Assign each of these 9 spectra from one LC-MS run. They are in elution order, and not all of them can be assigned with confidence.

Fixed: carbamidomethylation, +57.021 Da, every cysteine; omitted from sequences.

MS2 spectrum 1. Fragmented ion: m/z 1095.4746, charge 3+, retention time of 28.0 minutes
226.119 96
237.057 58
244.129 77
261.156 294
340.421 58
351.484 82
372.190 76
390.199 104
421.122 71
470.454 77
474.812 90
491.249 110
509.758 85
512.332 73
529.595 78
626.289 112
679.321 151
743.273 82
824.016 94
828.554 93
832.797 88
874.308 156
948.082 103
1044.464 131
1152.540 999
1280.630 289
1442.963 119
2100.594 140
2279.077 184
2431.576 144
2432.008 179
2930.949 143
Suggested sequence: TPNSEDDDSKGEEDEDQLKGSTVESTTENK
Posterior probability: 0.60
Competing matches: other (prob. 0.40)
Marked peaks: {"1152.540": "y11", "261.156": "y2", "1280.630": "y12", "874.308": "b8", "679.321": "y6", "491.249": "y4", "390.199": "y3", "244.129": "y2-NH3", "372.190": "y3-H2O"}

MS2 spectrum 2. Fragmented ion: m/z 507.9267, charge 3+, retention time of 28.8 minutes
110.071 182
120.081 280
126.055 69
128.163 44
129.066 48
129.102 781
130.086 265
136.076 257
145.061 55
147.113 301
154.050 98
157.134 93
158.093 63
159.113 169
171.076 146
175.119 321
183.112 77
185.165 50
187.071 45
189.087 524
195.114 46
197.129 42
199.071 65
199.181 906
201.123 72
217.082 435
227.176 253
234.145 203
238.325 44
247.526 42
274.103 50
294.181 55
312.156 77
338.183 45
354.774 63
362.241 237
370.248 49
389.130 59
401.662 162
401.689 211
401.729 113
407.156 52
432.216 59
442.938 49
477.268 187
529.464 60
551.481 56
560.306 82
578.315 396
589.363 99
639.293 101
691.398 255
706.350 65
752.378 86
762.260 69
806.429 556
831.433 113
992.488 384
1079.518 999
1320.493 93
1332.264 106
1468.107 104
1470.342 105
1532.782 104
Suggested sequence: ILSESGEDLTDKSK
Posterior probability: 0.99
Marked peaks: {"1079.518": "y10", "199.181": "a2", "129.102": "y1-H2O", "806.429": "y7", "189.087": "internal SE-CO", "217.082": "internal SE", "578.315": "y5", "992.488": "y9", "147.113": "y1", "130.086": "y1-NH3", "691.398": "y6", "227.176": "b2", "362.241": "y3", "234.145": "y2", "477.268": "y4", "639.293": "y12-H2O²⁺", "560.306": "y5-H2O", "183.112": "internal LS-H2O", "201.123": "internal LS", "199.071": "internal SE-H2O", "389.130": "internal SGED", "145.061": "internal SG", "274.103": "internal ESG", "187.071": "internal GE"}

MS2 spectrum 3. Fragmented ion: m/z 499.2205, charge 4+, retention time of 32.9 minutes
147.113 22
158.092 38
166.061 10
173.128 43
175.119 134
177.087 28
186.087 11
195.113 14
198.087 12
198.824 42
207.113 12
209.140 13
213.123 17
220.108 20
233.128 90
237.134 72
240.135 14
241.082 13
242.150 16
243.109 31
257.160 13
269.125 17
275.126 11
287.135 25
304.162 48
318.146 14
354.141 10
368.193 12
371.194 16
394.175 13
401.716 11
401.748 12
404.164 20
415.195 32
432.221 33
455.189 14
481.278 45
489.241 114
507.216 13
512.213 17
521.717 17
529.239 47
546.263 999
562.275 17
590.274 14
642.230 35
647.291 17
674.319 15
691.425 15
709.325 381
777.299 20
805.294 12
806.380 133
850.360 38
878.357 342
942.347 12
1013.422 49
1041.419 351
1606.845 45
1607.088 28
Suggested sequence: VHESHGCAYFPYGGQER
Posterior probability: 0.99
Marked peaks: {"546.263": "y5", "709.325": "y6", "1041.419": "b9", "878.357": "b8", "175.119": "y1", "806.380": "y7", "489.241": "y4", "237.134": "b2", "1013.422": "a9", "304.162": "y2", "529.239": "y5-NH3", "158.092": "y1-NH3", "850.360": "a8", "432.221": "y3", "415.195": "y3-NH3", "243.109": "internal GGQ", "287.135": "y2-NH3", "404.164": "b7²⁺", "562.275": "a5", "647.291": "b6", "512.213": "b9-H2O²⁺", "590.274": "b5", "318.146": "internal PYG", "209.140": "a2", "186.087": "internal GQ", "354.141": "internal HES"}

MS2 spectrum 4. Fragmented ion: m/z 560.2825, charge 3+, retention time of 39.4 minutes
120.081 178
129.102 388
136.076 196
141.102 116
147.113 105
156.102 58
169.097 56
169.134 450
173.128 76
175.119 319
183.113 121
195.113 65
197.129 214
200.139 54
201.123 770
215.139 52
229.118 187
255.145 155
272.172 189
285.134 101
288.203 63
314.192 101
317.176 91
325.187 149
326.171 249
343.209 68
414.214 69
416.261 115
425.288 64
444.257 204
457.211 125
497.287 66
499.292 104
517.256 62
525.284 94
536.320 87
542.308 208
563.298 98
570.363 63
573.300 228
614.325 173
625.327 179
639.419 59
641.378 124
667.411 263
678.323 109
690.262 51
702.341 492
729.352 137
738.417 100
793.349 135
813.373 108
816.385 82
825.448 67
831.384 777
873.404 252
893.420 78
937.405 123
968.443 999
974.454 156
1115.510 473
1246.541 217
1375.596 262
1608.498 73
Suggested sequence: KNWIVTGSDDM(+15.99)QLR
Posterior probability: 0.90
Marked peaks: {"175.119": "y1", "873.404": "y8-CH4SO", "1246.541": "b11-NH3", "542.308": "b4", "614.325": "y5-CH4SO", "974.454": "y9-CH4SO", "729.352": "y6-CH4SO", "793.349": "y6", "641.378": "b5", "937.405": "y8", "416.261": "y3", "678.323": "y5", "563.298": "y4", "525.284": "b4-NH3", "816.385": "y7-CH4SO", "288.203": "y2"}

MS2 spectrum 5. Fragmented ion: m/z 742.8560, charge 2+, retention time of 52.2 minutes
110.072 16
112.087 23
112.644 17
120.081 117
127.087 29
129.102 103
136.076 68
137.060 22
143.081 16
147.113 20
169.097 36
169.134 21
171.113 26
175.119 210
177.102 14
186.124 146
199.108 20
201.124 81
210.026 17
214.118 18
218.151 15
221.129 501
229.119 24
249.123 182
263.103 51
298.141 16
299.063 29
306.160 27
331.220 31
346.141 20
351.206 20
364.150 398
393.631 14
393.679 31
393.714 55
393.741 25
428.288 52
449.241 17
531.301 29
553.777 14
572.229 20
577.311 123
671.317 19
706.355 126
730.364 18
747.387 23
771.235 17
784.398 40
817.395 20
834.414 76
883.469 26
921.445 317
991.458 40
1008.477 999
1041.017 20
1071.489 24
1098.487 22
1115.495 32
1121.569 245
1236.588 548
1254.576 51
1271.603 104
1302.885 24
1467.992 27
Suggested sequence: TFDISSQESAIMR
Posterior probability: 0.99
Marked peaks: {"1008.477": "y9", "1236.588": "y11", "221.129": "a2", "364.150": "b3", "921.445": "y8", "1121.569": "y10", "175.119": "y1", "249.123": "b2", "706.355": "y6", "577.311": "y5", "120.081": "Imm-F", "201.124": "internal IS", "834.414": "y7", "263.103": "internal FD", "991.458": "y9-NH3", "306.160": "y2", "229.119": "internal DI", "112.087": "Imm-R-NH3", "346.141": "b3-H2O"}

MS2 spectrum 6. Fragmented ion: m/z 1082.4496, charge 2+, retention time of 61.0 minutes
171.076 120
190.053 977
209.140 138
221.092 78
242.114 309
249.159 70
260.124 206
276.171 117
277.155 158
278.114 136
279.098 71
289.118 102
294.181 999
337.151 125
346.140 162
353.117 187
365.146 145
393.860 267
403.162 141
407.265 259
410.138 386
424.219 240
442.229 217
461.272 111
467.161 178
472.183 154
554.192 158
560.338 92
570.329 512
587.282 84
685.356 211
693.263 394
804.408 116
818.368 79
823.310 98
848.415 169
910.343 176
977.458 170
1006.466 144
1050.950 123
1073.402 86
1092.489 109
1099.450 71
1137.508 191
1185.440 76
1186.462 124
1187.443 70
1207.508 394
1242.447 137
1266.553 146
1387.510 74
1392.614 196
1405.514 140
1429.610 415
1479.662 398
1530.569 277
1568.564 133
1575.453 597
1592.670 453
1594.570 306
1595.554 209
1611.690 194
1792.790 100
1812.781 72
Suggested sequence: (+42.01)-M(+15.99)YGGSMSGKDDEYDYLFK
Posterior probability: 0.99
Marked peaks: {"294.181": "y2", "190.053": "b1", "570.329": "y4", "1479.662": "y12", "1207.508": "y9", "410.138": "b3", "1594.570": "b14", "1530.569": "b14-CH4SO", "407.265": "y3", "685.356": "y5", "353.117": "b2", "467.161": "b4", "977.458": "y7", "848.415": "y6", "346.140": "b3-CH4SO", "277.155": "y2-NH3", "554.192": "b5", "365.146": "internal YGGS", "403.162": "b4-CH4SO", "278.114": "internal YGG", "276.171": "y2-H2O", "1092.489": "y8", "289.118": "b2-CH4SO", "221.092": "internal YG", "279.098": "internal YD", "1187.443": "b11"}
Likely interfering peptide: STAISLYYEMSDEDVQSVK/2 at m/z 1083.00, with b3 260.124, y4 461.272, y5 560.338, y7 804.408, y9 1006.466, y10 1137.508, y11 1266.553, y12 1429.610, y13 1592.670, y15 1792.790

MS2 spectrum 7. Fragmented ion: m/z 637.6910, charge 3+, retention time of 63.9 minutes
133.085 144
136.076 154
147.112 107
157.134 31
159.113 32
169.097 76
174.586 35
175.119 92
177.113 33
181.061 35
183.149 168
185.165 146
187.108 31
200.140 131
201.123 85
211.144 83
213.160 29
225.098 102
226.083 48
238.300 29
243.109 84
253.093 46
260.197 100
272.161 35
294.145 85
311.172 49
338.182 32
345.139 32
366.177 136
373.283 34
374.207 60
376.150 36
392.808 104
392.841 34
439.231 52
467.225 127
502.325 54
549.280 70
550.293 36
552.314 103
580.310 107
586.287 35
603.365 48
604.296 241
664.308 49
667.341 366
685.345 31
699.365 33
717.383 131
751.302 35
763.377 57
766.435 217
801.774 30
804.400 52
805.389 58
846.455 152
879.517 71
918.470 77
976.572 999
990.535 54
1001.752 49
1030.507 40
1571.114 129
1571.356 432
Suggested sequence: QNITLDHIPIYTEILK
Posterior probability: 0.99
Marked peaks: {"976.572": "y8", "667.341": "b6-H2O", "604.296": "internal PIYTE", "766.435": "y6", "183.149": "internal IP-CO", "136.076": "Imm-Y", "366.177": "internal LDH", "717.383": "internal PIYTEI", "467.225": "internal TLDH", "147.112": "y1", "552.314": "b5-H2O", "225.098": "b2-H2O", "260.197": "y2", "243.109": "b2", "211.144": "internal IP", "918.470": "b8-NH3", "879.517": "y7", "374.207": "internal PIY", "805.389": "b7-NH3", "502.325": "y4", "804.400": "b7-H2O", "439.231": "b4-H2O", "603.365": "y5", "226.083": "b2-NH3", "253.093": "internal DH", "373.283": "y3", "338.182": "b3-H2O", "685.345": "b6"}

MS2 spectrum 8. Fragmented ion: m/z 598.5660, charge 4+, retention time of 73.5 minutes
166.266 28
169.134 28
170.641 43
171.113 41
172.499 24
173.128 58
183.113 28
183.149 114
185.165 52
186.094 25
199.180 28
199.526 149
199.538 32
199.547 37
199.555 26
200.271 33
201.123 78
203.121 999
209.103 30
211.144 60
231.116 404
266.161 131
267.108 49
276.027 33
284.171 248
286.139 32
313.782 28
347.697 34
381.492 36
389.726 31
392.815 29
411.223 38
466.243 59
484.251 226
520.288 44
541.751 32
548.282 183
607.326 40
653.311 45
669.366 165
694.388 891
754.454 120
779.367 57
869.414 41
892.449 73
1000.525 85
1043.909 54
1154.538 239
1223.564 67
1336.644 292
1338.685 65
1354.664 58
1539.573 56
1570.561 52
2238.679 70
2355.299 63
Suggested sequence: MVLGDGDIIHAFDLSIPLAEHK
Posterior probability: 0.60
Competing matches: other (prob. 0.40)
Marked peaks: {"203.121": "a2", "694.388": "y6", "231.116": "b2", "284.171": "y2", "484.251": "y4", "548.282": "internal PLAEH", "266.161": "y2-H2O", "183.149": "internal IP-CO", "201.123": "internal LS", "211.144": "internal IP", "466.243": "y4-H2O", "173.128": "internal LS-CO", "267.108": "internal EH", "171.113": "internal LG", "411.223": "internal PLAE", "347.697": "y6²⁺", "286.139": "internal LGD", "209.103": "internal HA", "183.113": "internal LS-H2O"}

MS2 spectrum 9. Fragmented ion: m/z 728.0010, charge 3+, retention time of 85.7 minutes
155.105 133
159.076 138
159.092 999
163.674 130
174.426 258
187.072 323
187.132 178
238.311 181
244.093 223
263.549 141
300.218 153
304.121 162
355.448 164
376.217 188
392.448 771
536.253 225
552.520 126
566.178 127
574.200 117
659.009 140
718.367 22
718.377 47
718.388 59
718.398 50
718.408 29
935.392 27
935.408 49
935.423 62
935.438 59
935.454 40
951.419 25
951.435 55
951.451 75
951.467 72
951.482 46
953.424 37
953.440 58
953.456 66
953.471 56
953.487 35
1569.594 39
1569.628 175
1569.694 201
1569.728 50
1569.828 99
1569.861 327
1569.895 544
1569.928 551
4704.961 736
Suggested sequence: GEGLEEAMDWLSNTLCTQK
Posterior probability: 0.90
Marked peaks: {"159.092": "Imm-W", "187.072": "b2", "536.253": "y4", "244.093": "b3", "376.217": "y3", "159.076": "a2", "951.451": "y8"}

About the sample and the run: The material is from Schistosoma mansoni. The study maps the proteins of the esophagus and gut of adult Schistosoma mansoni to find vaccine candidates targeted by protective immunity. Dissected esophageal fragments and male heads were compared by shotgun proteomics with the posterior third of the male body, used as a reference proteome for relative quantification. Recorded for this sample: material: esophageal fragment; time: adult, 45 days after mouse infection. Proteolysis was carried out with trypsin.